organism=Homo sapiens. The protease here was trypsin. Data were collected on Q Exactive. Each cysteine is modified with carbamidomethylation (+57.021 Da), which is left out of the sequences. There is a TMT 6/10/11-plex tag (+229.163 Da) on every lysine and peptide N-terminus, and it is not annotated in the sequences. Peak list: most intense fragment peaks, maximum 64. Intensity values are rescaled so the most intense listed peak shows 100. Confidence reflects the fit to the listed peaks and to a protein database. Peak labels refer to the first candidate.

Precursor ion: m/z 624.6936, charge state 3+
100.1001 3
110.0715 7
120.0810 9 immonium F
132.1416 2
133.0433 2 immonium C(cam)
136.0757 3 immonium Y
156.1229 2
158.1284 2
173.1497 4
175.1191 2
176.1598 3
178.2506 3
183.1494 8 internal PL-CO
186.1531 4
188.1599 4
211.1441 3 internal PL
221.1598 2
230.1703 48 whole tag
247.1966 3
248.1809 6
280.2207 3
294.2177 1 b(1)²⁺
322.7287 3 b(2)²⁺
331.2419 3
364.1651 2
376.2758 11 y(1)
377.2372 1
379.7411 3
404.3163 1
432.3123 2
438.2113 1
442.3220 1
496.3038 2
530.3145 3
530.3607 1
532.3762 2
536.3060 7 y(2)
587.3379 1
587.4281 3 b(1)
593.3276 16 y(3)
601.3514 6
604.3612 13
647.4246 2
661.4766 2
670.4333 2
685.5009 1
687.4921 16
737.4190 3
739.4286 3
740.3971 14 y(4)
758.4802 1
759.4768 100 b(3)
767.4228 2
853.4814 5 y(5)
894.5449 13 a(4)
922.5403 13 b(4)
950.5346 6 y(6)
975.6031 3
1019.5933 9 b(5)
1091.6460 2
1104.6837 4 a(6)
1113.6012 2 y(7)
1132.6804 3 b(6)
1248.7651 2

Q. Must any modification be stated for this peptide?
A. No modifications to list.

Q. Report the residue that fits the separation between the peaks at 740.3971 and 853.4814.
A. A difference of 113.0843 is observed; it matches leucine or isoleucine (L/I), residue mass 113.0841.

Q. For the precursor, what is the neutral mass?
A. Evaluating 3 × (m/z − 1.00728) gives 1871.059 Da.

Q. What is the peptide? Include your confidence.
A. KGDYPLFGCK
Conf.: 99%

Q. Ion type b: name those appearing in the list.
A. b1, b2, b3, b4, b5 and b6.

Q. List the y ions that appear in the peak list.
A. y1, y2, y3, y4, y5, y6 and y7.

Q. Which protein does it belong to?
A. mRNA cap guanine-N(7) methyltransferase (RNMT, O43148), residues 348 to 357.

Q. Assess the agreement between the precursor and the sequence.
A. The m/z should be 624.6934 in theory, so the error is +0.3 ppm.